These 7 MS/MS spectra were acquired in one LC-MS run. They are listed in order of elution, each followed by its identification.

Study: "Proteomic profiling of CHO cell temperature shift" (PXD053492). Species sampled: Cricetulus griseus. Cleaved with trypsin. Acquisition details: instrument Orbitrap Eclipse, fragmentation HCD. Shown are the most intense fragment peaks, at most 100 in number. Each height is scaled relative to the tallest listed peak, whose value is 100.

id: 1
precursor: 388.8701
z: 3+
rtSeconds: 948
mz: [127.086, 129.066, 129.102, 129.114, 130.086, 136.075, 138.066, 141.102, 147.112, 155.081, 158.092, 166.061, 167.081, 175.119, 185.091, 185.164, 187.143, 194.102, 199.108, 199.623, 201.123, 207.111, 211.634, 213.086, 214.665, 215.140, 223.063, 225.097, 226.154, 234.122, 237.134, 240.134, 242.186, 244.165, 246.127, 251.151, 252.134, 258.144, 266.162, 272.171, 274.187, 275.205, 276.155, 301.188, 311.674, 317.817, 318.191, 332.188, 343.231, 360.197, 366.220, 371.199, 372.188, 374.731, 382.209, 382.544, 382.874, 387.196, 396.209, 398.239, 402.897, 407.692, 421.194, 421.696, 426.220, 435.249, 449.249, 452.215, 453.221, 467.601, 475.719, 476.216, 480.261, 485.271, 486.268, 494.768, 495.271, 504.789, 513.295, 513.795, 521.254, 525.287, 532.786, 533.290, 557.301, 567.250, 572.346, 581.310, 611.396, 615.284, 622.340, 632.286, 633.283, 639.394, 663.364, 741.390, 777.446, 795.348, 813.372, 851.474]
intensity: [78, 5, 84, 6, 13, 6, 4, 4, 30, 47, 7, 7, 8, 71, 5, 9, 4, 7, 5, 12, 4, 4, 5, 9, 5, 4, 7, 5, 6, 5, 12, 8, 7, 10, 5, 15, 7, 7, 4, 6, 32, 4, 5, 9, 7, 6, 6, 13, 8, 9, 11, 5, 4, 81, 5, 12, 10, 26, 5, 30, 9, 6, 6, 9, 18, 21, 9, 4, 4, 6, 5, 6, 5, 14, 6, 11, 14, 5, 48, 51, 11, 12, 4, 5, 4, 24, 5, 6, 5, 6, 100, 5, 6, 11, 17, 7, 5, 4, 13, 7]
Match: VHSQDLSPGPK [good]
Ion assignments:
129.102: y1-18
130.086: y1-17
147.112: y1
199.623: y4^2+
226.154: y2-18
237.134: b2
244.165: y2
301.188: y3
398.239: y4
452.215: b9-18^2+
485.271: y5
567.250: b5

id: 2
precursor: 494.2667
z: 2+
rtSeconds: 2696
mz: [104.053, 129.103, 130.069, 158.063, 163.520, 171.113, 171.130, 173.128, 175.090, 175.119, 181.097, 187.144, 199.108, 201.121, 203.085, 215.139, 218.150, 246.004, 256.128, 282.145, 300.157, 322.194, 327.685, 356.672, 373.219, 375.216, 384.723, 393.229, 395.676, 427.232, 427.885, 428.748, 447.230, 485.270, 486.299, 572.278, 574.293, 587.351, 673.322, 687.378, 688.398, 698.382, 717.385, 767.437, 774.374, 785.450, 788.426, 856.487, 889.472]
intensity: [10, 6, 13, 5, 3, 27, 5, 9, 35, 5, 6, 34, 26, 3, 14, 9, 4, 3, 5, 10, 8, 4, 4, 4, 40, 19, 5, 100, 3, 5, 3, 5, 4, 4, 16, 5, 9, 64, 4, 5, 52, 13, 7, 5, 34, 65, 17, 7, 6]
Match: MAPTTIPTR [firm]
Ion assignments:
104.053: Imm-M
171.113: internal PT-28
175.090: a2
175.119: y1
181.097: internal PT-18
187.144: internal TI-28
199.108: internal PT
203.085: b2
215.139: internal TI
282.145: internal PTT-18
300.157: internal PTT
373.219: y3
393.229: y7^2+
428.748: y8^2+
486.299: y4
587.351: y5
688.398: y6
767.437: y7-18
785.450: y7
856.487: y8

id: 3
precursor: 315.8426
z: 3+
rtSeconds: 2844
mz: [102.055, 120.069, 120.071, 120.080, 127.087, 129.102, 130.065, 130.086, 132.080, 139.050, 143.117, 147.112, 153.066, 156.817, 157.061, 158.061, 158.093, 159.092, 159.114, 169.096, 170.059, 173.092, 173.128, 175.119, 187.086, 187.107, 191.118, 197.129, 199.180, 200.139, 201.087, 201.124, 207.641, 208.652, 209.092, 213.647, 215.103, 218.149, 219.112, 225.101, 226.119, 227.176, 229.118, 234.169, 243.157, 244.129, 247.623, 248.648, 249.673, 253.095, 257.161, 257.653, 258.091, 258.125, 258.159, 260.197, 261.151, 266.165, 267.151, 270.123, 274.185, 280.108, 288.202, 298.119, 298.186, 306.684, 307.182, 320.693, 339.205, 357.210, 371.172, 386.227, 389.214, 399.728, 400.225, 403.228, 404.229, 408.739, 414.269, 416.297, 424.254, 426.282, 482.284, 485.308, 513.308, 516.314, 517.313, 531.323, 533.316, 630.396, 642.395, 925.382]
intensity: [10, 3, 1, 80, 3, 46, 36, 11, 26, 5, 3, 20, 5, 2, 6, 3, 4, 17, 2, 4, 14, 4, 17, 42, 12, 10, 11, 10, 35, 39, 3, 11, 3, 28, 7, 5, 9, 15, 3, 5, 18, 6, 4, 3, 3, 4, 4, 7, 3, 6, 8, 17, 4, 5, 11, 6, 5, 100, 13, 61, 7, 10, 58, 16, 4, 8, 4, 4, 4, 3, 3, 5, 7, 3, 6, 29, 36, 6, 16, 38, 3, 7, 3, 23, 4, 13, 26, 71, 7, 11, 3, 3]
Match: EWVDKLR [firm]
Ion assignments:
102.055: a1
158.093: y1-17
159.092: Imm-W
175.119: y1
200.139: y3-17^2+
208.652: y3^2+
257.161: y4-18^2+
257.653: y4-17^2+
266.165: y4^2+
288.202: y2
298.119: b2-18
357.210: internal DKL
400.225: y6-17^2+
408.739: y6^2+
416.297: y3
513.308: y4-18
531.323: y4
630.396: y5

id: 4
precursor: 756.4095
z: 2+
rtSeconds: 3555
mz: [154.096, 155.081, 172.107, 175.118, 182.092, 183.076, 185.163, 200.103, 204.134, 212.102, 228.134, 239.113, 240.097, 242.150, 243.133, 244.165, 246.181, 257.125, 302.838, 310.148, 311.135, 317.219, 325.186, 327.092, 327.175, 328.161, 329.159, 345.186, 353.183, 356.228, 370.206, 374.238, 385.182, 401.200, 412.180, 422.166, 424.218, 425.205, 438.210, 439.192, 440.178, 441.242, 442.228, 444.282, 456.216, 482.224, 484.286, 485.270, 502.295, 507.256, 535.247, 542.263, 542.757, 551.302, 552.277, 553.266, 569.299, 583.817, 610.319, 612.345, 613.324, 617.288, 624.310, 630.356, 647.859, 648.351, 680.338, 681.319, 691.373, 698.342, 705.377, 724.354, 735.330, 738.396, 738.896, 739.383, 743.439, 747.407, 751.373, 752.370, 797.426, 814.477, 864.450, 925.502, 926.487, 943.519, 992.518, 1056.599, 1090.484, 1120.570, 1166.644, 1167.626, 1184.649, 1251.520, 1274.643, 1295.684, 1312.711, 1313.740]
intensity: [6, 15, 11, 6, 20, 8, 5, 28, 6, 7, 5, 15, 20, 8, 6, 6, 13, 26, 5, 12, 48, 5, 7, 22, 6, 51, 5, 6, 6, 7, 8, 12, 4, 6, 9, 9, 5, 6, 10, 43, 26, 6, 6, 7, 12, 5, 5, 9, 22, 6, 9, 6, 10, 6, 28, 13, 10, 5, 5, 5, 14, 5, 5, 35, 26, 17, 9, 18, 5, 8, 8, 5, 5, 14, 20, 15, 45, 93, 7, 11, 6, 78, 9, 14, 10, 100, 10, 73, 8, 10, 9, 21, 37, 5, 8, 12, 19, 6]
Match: QAQQLEALQQQVK [firm]
Ion assignments:
172.107: a2
182.092: b2-18
183.076: b2-17
200.103: b2
228.134: internal QV
242.150: internal QL
243.133: internal LE
246.181: y2
257.125: internal QQ
310.148: b3-18
311.135: b3-17
328.161: b3
356.228: y3-18
370.206: internal QQL
374.238: y3
385.182: internal QQQ
438.210: b4-18
439.192: b4-17
441.242: internal AQQL
442.228: internal QLEA
456.216: b4
484.286: y4-18
485.270: y4-17
502.295: y4
552.277: b5-17
569.299: b5
613.324: y5-17
630.356: y5
647.859: y11-18^2+
648.351: y11-17^2+
680.338: b6-18
681.319: b6-17
698.342: b6
743.439: y6
747.407: prec-18^2+
751.373: b7-18
814.477: y7
864.450: b8-18
925.502: y8-18
926.487: y8-17
943.519: y8
992.518: b9-18
1056.599: y9
1120.570: b10-18
1166.644: y10-18
1167.626: y10-17
1184.649: y10
1295.684: y11-17
1312.711: y11

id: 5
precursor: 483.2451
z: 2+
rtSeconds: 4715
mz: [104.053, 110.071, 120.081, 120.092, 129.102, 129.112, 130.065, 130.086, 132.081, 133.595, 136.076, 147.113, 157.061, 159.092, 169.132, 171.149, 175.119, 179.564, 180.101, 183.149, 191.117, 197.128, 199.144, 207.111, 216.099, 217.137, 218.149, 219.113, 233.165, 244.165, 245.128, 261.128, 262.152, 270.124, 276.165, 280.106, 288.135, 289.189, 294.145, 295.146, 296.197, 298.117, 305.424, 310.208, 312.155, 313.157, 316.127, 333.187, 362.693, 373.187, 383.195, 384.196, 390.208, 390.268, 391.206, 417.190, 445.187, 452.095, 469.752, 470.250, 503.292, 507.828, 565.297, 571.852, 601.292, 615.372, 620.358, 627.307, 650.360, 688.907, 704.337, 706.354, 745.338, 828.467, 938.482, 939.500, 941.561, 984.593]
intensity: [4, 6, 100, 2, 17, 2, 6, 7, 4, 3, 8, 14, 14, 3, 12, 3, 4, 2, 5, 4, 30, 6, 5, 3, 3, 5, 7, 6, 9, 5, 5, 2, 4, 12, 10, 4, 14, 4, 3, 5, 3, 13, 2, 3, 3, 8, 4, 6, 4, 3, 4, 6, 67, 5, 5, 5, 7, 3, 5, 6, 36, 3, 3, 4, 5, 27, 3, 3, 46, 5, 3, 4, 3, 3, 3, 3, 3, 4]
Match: EWFLGASR [firm]
Ion assignments:
120.081: Imm-F
129.112: Imm-R
159.092: Imm-W
175.119: y1
216.099: internal GAS
262.152: y2
288.135: a2
298.117: b2-18
316.127: b2
333.187: y3
390.208: y4
445.187: b3-18
503.292: y5
650.360: y6
704.337: b6

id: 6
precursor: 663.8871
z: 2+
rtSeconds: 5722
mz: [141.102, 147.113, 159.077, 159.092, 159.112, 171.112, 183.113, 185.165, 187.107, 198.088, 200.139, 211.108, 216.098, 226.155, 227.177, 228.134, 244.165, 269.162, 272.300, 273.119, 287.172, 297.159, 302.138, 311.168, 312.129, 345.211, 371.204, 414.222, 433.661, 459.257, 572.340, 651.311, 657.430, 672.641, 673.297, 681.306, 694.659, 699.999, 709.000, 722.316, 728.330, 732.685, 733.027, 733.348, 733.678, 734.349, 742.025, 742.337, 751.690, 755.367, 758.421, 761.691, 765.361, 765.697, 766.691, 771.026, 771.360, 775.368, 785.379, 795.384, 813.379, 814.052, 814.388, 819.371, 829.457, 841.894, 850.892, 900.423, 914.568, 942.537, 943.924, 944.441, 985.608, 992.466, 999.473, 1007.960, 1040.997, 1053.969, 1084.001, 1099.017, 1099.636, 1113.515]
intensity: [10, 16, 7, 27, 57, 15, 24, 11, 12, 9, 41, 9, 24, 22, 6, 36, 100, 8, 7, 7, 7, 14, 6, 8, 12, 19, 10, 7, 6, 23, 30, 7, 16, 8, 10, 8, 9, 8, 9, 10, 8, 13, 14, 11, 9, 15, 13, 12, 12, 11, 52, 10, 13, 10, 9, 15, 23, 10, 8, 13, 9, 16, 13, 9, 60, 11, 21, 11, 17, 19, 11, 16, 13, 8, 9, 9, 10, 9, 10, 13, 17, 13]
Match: NLNASAVIQGLVK [good]
Ion assignments:
147.113: y1
200.139: a2
211.108: b2-17
228.134: b2
657.430: y6
914.568: y9
985.608: y10
1099.636: y11

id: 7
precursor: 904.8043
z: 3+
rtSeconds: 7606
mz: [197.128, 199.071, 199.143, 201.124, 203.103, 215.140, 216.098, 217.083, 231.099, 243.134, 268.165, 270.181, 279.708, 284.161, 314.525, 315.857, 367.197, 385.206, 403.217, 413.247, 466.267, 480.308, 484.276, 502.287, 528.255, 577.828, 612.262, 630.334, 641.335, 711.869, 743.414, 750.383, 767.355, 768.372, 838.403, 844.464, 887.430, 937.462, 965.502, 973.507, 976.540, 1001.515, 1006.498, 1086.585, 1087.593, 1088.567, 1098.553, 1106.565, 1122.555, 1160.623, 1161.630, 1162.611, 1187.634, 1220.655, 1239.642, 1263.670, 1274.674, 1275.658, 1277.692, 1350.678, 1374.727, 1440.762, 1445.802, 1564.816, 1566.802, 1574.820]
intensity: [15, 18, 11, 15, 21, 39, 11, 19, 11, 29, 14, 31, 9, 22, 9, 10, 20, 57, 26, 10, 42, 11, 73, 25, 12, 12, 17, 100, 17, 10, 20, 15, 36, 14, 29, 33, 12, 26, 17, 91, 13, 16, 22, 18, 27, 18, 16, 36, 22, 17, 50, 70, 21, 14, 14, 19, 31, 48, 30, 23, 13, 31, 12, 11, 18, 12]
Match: TTVTVPTDGGPIEAVSTIETLPAWTR [good]
Ion assignments:
203.103: b2
268.165: internal GPI
284.161: b3-18
385.206: b4-18
403.217: b4
484.276: b5-18
502.287: b5
630.334: y5
743.414: y6
844.464: y7
973.507: y8
1086.585: y9
1187.634: y10
1274.674: y11